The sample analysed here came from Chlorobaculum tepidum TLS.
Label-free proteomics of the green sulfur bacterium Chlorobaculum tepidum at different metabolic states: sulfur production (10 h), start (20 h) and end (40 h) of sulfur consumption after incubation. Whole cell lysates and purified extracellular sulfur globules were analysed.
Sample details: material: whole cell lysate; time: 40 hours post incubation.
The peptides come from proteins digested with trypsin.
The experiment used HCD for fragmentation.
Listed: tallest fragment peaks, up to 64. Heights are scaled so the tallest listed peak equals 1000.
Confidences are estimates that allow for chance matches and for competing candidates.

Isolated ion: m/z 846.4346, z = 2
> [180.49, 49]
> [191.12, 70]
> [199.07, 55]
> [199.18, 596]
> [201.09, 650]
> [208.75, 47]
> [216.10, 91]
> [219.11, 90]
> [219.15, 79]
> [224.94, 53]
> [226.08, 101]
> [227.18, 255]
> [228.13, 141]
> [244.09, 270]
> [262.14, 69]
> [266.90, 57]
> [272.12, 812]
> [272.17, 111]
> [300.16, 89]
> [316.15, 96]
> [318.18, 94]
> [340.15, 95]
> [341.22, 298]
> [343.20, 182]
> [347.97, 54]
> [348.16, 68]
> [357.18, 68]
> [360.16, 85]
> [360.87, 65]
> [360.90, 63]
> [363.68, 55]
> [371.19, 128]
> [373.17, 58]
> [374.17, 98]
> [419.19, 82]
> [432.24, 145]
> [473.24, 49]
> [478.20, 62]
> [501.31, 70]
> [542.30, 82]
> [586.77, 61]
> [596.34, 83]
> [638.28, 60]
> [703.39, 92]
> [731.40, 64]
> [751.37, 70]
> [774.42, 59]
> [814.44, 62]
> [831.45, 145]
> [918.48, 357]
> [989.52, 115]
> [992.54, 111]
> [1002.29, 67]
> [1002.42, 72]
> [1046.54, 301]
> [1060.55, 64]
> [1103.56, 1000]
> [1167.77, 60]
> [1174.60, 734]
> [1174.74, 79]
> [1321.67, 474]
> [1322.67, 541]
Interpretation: AEAVFAGGASGAAMAAALR
Estimated confidence: 90%
PTMs: none
Theoretical neutral mass: 1690.8461 Da
Precursor error: +5.1 ppm
Cleavages seen: 12 of 18
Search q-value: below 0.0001
From protein: Cysteine synthase/cystathionine beta-synthase family protein (CT1921, Q8KB68)
Taxon: Chlorobaculum tepidum
Peak identities:
501.31 y(5)
703.39 y(7)
774.42 y(8)
831.45 y(9)
918.48 y(10)
989.52 y(11)
1046.54 y(12)
1103.56 y(13)
1174.60 y(14)
1321.67 y(15)
201.09 b(2)
272.12 b(3)
371.19 b(4)
343.20 a(4)
191.12 int FA-28
216.10 int GAS
219.11 int FA
300.16 int EAV
318.18 int AVF
1322.67 y(15) 13C